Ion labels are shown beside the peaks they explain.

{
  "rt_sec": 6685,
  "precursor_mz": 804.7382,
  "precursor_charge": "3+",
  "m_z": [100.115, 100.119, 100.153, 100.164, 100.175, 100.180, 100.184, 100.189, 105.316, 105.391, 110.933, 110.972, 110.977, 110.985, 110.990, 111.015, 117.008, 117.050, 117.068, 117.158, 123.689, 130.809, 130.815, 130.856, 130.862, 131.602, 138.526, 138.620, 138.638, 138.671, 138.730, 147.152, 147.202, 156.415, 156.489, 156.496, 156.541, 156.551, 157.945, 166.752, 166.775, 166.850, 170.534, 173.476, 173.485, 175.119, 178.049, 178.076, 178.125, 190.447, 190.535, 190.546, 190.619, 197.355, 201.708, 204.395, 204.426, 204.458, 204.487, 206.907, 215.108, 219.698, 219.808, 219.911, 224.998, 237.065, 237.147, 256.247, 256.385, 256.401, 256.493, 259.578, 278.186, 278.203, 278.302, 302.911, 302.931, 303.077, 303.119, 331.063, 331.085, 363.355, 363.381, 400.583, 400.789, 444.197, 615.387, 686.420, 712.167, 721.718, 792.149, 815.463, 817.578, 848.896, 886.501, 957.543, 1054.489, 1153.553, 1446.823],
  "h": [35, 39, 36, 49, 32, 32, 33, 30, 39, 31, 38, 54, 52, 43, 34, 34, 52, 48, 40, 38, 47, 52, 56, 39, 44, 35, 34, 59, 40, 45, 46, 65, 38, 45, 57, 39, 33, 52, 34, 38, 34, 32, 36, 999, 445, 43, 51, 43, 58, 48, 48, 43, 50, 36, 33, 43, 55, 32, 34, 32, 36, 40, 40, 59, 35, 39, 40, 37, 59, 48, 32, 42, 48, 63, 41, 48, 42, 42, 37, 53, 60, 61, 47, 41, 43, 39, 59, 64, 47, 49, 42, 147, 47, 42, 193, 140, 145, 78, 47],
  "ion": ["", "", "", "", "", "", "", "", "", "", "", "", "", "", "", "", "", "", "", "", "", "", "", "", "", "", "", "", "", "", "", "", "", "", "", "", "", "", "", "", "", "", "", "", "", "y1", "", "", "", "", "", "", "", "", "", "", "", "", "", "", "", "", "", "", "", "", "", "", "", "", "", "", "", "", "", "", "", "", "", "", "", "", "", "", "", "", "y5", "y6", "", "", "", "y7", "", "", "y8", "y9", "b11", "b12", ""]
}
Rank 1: SGTATALHEDAVSGSAAAEALDLVR (90%)
Elemental formula: C100H166N30O39; Intensity explained: 14%; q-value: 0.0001; Protein: Glu/Leu/Phe/Val dehydrogenase family protein (DVU_0964, Q72DG5); Position in protein: 7-31

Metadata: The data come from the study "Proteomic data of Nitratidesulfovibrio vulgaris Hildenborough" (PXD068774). Origin (species): Nitratidesulfovibrio vulgaris str. Hildenborough. The sample: strain: Hildenborough DSM 644; material: whole cell pellet; treatment: no sulfamethoxazole; dose: 0 µM; medium: hydrogen, acetate, sulfate; time: day 31, late stationary phase; extract: tryptic digest of crude extract. Digestion: trypsin. Fragmentation by HCD; spectra measured on Orbitrap Fusion.